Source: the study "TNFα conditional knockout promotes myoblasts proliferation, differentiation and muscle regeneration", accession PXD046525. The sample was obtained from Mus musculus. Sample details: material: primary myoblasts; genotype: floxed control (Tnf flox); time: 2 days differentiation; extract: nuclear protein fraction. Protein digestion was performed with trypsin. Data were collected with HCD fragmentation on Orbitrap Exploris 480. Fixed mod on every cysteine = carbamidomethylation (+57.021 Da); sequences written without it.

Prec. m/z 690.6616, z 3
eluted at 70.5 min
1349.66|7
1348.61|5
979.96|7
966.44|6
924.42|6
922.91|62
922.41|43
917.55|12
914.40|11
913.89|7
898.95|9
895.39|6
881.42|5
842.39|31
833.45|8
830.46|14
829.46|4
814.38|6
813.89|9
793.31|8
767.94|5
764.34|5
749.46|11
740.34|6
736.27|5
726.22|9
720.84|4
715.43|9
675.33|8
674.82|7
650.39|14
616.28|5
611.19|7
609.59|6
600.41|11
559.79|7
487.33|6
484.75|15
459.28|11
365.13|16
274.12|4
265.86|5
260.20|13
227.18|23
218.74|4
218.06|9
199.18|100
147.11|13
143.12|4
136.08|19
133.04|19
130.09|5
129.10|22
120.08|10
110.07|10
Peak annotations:
* 147.11 = y1
* 260.20 = y2
* 487.33 = y4
* 600.41 = y5
* 715.43 = y6
* 830.46 = y7
* 559.79 = y9++
* 674.82 = y11++
* 740.34 = y12++
* 813.89 = y13++
* 842.39 = y14++
* 922.41 = y15++
* 227.18 = b2
* 129.10 = y1-H2O
* 130.09 = y1-NH3
* 913.89 = y15-NH3++
* 199.18 = a2
* 218.06 = internal CG
* 274.12 = internal IC
* 365.13 = internal CGF
* 120.08 = immonium F
* 133.04 = immonium C(cam)
* 914.40 = y15-NH3++ 13C
* 922.91 = y15++ 13C
Assignment: LICGFMDDCKN(deam)DINLLK
Certainty: firm, 98%
Runners-up: none
PTMs: deamidation on N11
Formula: C88H144N22O29S3
Theoretical neutral mass: 2068.9632 Da
Backbone bonds with an ion: 12 of 16